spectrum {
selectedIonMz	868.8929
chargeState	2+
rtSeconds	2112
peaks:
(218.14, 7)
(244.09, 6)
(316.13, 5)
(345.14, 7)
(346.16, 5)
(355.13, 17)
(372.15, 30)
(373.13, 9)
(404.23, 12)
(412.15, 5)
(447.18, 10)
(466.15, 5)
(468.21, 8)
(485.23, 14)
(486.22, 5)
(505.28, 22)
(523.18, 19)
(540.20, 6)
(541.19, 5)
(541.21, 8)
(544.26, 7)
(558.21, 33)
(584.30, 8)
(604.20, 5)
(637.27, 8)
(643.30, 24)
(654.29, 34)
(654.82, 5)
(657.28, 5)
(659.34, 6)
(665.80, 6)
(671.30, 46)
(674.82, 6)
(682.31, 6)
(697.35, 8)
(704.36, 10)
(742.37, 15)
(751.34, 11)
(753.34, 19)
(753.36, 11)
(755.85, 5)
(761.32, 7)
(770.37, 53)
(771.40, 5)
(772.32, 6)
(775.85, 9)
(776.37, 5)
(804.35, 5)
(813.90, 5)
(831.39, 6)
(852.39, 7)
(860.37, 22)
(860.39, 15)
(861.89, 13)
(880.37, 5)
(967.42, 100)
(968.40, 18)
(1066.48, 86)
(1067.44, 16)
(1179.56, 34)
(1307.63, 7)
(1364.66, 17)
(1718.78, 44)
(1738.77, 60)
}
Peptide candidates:
1. GEGEGQIVSEDMTWAK (confidence 0.99)
Mods: none | Chemical formula: C73H113N19O28S | Precursor mass error: -0.6 ppm | Bond coverage: 10 of 15 | Species: Caulobacter vibrioides | Observed mass: 1735.771 Da | Order taken from the database: G1-G3, D11-M12, W14-K16
Peak annotations: 244.09 b3, 355.13 b4-H2O, 372.15 GEGQ internal, 373.13 b4, 404.23 y3, 412.15 b5-H2O, 505.28 y4, 540.20 b6-H2O, 541.19 b6-NH3, 558.21 b6, 643.30 a7, 671.30 b7, 742.37 a8, 751.34 y6, 753.34 b8-NH3, 770.37 b8, 831.39 y15-H2O++, 860.37 precursor-NH3++, 880.37 y7, 967.42 y8, 1066.48 y9, 1179.56 y10, 1307.63 y11, 1364.66 y12

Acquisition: The sample was prepared from Caulobacter vibrioides NA1000. Recorded for this sample: strain: NA1000; medium: PYE. Protein digestion was performed with trypsin. Instrument of acquisition: timsTOF Pro.